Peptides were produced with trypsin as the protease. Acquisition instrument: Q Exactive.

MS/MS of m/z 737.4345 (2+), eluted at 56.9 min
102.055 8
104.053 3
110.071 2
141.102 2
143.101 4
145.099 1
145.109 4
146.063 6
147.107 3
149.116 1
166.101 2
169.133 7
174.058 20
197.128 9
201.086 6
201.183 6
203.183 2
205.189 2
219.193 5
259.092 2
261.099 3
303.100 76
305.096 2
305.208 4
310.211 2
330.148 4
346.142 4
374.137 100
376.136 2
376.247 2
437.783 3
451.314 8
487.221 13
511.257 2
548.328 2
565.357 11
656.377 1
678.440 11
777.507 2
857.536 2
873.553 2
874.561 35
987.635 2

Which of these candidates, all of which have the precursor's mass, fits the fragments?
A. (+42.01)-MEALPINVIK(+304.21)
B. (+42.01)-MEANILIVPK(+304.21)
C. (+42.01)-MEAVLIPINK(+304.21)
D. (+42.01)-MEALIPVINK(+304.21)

(D)
b and y ions matched: 7 for A, 4 for B, 6 for C and 11 for D.

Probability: 99%
Fragment matches:
b3	374.137
b2	303.100
y5	874.561
b1	174.058
b4	487.221
y2	565.357
y3	678.440
int. PV	197.128
immonium E	102.055
y1	451.314
int. PV-28	169.133
int. EA	201.086
a1	146.063
cleaved tag	305.208
a3	346.142
y5^2	437.783
immonium M	104.053
y6	987.635
y5-17	857.536
int. IPV	310.211
y4	777.507
y2-17	548.328